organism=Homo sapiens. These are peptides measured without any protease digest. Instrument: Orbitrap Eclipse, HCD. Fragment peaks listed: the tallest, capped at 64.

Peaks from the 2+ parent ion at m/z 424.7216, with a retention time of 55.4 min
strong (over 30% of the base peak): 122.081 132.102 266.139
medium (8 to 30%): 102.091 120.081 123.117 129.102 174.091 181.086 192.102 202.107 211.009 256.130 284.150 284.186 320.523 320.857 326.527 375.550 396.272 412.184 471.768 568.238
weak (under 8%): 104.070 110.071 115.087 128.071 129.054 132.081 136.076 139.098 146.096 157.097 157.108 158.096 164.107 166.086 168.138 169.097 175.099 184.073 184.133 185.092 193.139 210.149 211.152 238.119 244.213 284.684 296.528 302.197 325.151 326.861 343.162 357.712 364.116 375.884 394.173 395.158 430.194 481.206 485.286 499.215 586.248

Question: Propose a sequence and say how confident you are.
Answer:
- SPASSSSLL, 98%

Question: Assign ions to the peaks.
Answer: y1+ 132.10, a2+ 157.10, b2+ 185.09, b3-H2O+ 238.12, b3+ 256.13, b4-H2O+ 325.15, b4+ 343.16, b5-H2O+ 412.18, b5+ 430.19, b6-H2O+ 499.22, b7-H2O+ 586.25

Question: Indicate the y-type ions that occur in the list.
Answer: y1.

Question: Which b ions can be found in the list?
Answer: b2, b3, b4 and b5.

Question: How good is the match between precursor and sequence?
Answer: The calculated m/z comes out at 424.7216, for an error of -0.1 ppm.

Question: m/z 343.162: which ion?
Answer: m/z 343.162 is b4+: the first 4 residues (SPAS), charge 1+.